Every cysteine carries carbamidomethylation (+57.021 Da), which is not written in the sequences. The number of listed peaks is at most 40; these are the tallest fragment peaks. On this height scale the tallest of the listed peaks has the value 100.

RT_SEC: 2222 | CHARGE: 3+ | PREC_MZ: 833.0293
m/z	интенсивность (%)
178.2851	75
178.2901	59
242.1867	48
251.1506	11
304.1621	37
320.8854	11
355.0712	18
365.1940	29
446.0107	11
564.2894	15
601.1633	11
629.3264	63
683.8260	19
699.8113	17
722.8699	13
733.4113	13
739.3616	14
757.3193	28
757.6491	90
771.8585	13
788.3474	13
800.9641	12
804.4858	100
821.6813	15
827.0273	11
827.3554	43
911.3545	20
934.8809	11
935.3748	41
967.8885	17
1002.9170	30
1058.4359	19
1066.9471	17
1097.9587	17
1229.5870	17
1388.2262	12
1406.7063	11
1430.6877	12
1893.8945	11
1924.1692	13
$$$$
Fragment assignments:
304.1621 y2 +ER
629.3264 y5 +PID
1002.9170 y17(2+)
1066.9471 y18(2+) +Q
757.3193 y19(3+) +H
365.1940 b3 +LNH
564.2894 b5 +QA
934.8809 b16(2+)
1058.4359 y18-NH3(2+)
827.0273 p-H2O(3+)
827.3554 p-NH3(3+)
Assignment: LNHQAISATHCCE[Methyl]CGDPIDER
How sure: outside chance, 25%
Not ruled out: LNHQAISATHCCECGD[Methyl]PIDER, outside chance, 10%
The site of the modification is ambiguous.
Observed mass: 2496.066 Da

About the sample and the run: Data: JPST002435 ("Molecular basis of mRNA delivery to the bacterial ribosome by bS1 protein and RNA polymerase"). The sample was taken from Escherichia coli. Experimental condition: fraction: peptide SEC fraction 10. Digestion enzyme: trypsin. Run on Orbitrap Fusion Lumos, fragmented with HCD.